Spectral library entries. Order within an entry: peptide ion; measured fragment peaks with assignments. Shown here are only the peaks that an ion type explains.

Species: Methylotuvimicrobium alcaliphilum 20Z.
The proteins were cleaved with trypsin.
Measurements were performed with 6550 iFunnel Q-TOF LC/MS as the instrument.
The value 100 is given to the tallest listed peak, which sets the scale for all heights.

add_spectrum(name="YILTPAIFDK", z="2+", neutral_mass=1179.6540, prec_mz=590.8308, mz=[70.064, 74.058, 86.096, 88.039, 120.080, 129.101, 136.075, 249.156, 277.154, 336.688, 390.237, 409.208, 581.831, 690.383, 791.428, 904.513], i=[7, 5, 100, 7, 12, 4, 22, 63, 46, 5, 15, 5, 5, 16, 15, 29], ann=["imm. P", "imm. T", "imm. L/I", "imm. D", "imm. F", "y1-H2O+", "imm. Y", "a2+", "b2+", "y6-H2O++", "b3+", "y3+", "p-H2O++", "y6+", "y7+", "y8+"])
Est. probability: 99%

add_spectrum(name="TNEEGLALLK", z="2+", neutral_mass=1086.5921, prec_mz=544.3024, mz=[74.060, 84.044, 86.096, 102.055, 147.112, 188.102, 199.071, 216.097, 260.195, 300.155, 345.139, 444.317, 535.785, 614.422, 743.469, 872.510], i=[74, 23, 100, 27, 15, 17, 14, 64, 24, 20, 37, 15, 32, 29, 25, 29], ann=["a1+", "imm. E-H2O", "imm. L/I", "imm. E", "y1+", "a2+", "b2-NH3+", "b2+", "y2+", "int(EGL)", "b3+", "y4+", "p-NH3++", "y6+", "y7+", "y8+"])
Est. probability: 99%

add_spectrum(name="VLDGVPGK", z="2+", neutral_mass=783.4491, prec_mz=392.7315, mz=[70.066, 72.081, 84.081, 86.097, 88.038, 129.102, 130.084, 147.112, 185.165, 204.136, 213.160, 301.185, 457.276, 572.305, 685.385], i=[30, 79, 11, 98, 9, 36, 6, 11, 86, 9, 100, 30, 6, 52, 21], ann=["imm. P", "imm. V", "imm. K-NH3", "imm. L/I", "imm. D", "y1-H2O+", "y1-NH3+", "y1+", "a2+", "y2+", "b2+", "y3+", "y5+", "y6+", "y7+"])
Est. probability: 99%